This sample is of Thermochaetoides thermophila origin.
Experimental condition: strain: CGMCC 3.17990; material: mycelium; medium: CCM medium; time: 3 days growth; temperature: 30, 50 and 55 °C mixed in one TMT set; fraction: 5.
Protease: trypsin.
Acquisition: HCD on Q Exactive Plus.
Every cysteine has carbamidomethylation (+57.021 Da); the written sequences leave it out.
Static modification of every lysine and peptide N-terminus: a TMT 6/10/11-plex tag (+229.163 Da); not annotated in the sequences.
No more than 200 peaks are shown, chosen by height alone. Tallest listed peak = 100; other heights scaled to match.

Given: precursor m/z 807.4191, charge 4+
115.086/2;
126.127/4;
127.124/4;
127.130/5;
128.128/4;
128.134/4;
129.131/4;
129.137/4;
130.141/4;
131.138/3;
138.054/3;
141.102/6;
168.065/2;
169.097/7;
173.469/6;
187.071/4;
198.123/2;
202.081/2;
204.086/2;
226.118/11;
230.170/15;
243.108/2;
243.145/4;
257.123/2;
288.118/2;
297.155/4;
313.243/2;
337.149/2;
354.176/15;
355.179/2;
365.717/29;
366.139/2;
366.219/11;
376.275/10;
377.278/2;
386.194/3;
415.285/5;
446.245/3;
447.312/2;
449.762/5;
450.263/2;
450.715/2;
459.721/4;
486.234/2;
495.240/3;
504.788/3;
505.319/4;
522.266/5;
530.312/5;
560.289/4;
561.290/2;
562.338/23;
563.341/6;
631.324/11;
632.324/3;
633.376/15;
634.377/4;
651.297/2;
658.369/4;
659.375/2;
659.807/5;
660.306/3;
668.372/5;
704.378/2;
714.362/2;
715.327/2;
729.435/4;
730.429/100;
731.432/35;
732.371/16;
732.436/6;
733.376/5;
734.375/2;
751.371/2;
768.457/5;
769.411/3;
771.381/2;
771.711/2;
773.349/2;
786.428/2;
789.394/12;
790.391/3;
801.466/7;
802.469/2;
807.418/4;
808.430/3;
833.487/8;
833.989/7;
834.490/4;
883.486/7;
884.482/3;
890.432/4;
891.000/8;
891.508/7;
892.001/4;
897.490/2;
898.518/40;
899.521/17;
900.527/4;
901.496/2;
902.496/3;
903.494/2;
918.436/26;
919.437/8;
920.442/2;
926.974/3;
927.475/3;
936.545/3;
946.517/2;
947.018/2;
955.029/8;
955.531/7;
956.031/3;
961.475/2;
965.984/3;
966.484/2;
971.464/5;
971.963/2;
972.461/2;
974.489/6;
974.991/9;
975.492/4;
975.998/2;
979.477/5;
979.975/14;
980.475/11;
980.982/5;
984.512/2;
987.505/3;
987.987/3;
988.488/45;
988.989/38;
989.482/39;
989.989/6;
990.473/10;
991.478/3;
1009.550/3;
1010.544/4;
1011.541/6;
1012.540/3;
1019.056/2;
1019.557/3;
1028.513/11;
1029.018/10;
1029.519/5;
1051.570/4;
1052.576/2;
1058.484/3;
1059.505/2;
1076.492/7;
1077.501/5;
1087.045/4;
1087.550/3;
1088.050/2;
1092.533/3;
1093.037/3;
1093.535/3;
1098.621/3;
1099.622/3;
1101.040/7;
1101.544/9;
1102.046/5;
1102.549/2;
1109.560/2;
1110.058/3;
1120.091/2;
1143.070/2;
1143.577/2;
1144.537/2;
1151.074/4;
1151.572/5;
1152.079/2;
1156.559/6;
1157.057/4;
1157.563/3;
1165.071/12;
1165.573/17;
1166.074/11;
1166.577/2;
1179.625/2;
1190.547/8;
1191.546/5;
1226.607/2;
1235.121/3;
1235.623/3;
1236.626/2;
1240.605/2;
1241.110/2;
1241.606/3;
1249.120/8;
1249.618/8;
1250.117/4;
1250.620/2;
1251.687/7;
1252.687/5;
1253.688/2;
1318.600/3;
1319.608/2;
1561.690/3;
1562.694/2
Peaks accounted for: 126.127 (tag reporter); 127.124 (tag reporter); 127.130 (tag reporter); 128.128 (tag reporter); 128.134 (tag reporter); 129.131 (tag reporter); 129.137 (tag reporter); 130.141 (tag reporter); 131.138 (tag reporter); 141.102 (PA-CO internal); 169.097 (PA internal); 187.071 (GE internal); 198.123 (PQ-CO internal); 202.081 (SN internal); 226.118 (PQ internal); 230.170 (tag ion); 243.108 (NQ internal); 257.123 (QQ internal); 288.118 (TGE internal); 297.155 (QPA internal); 354.176 (PQQ internal); 355.179 (PQQ internal iso1); 365.717 (y5(2+)); 366.219 (y5(2+) iso1); 376.275 (y1); 377.278 (y1 iso1); 415.285 (GK internal); 446.245 (b2); 449.762 (y7(2+)); 450.263 (y7(2+) iso1); 504.788 (y8-H2O(2+)); 505.319 (y2); 522.266 (PQQPA internal); 530.312 (DGK internal); 560.289 (b3); 561.290 (b3 iso1); 562.338 (y3); 563.341 (y3 iso1); 631.324 (b4); 632.324 (b4 iso1); 633.376 (y4); 634.377 (y4 iso1); 658.369 (QDGK internal); 659.375 (QDGK internal iso1); 704.378 (a5); 714.362 (b5-H2O); 730.429 (y5); 731.432 (y5 iso1); 732.371 (b5); 732.436 (y5 iso2); 733.376 (b5 iso1); 734.375 (b5 iso2); 771.381 (b6-H2O); 789.394 (b6); 790.391 (b6 iso1); 801.466 (y6); 802.469 (y6 iso1); 807.418 (precursor(4+)); 833.487 (y12(2+)); 833.989 (y12(2+) iso1); 834.490 (y12(2+) iso2); 891.000 (y13(2+)); 891.508 (y13(2+) iso1); 898.518 (y7); 899.521 (y7 iso1); 900.527 (y7 iso2); 918.436 (b7); 919.437 (b7 iso1); 920.442 (b7 iso2); 946.517 (y14-NH3(2+)); 947.018 (y14-NH3(2+) iso1); 955.029 (y14(2+)); 955.531 (y14(2+) iso1); 956.031 (y14(2+) iso2); 971.464 (b8-H2O); 972.461 (b8-H2O iso1); 979.477 (b15-H2O(2+)); 979.975 (b15-NH3(2+)); 980.475 (b15-NH3(2+) iso1); 980.982 (b15-NH3(2+) iso2); 988.488 (b15(2+)); 988.989 (b15(2+) iso1); 989.482 (b15(2+) iso2); 989.989 (b15(2+) iso3); 1009.550 (y8-NH3); 1010.544 (y15-NH3(2+)); 1019.056 (y15(2+)); 1019.557 (y15(2+) iso1); 1058.484 (b9-H2O); 1092.533 (b17-NH3(2+)); 1093.037 (b17-NH3(2+) iso1); 1093.535 (b17-NH3(2+) iso2); 1101.040 (b17(2+)); 1101.544 (b17(2+) iso1); 1102.046 (b17(2+) iso2); 1102.549 (b17(2+) iso3); 1156.559 (b18-NH3(2+)); 1157.057 (b18-NH3(2+) iso1); 1157.563 (b18-NH3(2+) iso2); 1165.071 (b18(2+)); 1165.573 (b18(2+) iso1); 1166.074 (b18(2+) iso2); 1166.577 (b18(2+) iso3); 1190.547 (b10); 1191.546 (b10 iso1); 1240.605 (b20-NH3(2+)); 1241.110 (b20-NH3(2+) iso1); 1241.606 (b20-NH3(2+) iso2); 1249.120 (b20(2+)); 1249.618 (b20(2+) iso1); 1250.117 (b20(2+) iso2); 1250.620 (b20(2+) iso3); 1251.687 (y10); 1252.687 (y10 iso1); 1253.688 (y10 iso2); 1318.600 (b11); 1319.608 (b11 iso1); 1561.690 (b13); 1562.694 (b13 iso1)
Proposed peptide: SENATGEASNQQDGKPQQPAPAGEK
Confidence: 99%
Lower-ranked matches: none
Mods: only the fixed ones
Mass error: +0.1 ppm
Matched intensity: 78%
Bond coverage: 19 of 24
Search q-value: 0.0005
Species: Chaetomium thermophilum
Measured neutral mass: 3225.647 Da